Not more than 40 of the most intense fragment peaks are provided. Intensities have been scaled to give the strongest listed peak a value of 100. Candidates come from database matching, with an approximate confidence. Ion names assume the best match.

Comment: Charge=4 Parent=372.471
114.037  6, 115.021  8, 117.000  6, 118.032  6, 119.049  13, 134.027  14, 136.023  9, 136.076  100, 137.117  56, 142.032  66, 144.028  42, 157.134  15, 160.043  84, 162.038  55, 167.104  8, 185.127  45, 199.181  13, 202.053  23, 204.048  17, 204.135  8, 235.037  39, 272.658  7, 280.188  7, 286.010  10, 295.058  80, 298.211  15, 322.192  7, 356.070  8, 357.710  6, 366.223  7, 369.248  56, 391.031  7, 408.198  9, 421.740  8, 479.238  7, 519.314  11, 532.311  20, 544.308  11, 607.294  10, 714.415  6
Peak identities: 136.076 is imm Y, 167.104 is b4-17^2, 185.127 is y1, 272.658 is b6^2, 298.211 is y2, 322.192 is b7^2, 357.710 is b8^2, 369.248 is y3, 421.740 is b9^2, 532.311 is y4, 544.308 is b6, 714.415 is b8
Ranking:
  VK[Label:13C(6)15N(2)]GGGHVAQIYAIR[Label:13C(6)15N(4)] - secure
Modified residues: a heavy SILAC label on K2 and a heavy SILAC label on R14
Chemical formula: C54[13C]12H109N15[15N]6O17
Calculated monoisotopic mass: 1485.8535 Da
Backbone bonds with an ion: 8 of 13
Species: Homo sapiens
Neutral mass: 1485.855 Da

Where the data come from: Material from Homo sapiens was analysed. Conditions of this sample: strain: HEK293; material: cells; extract: streptavidin pulldown; silac mix: light naive cells vs heavy SBP-tagged eIF4A1-expressing cells. The sample was digested using trypsin. Acquired on Q Exactive.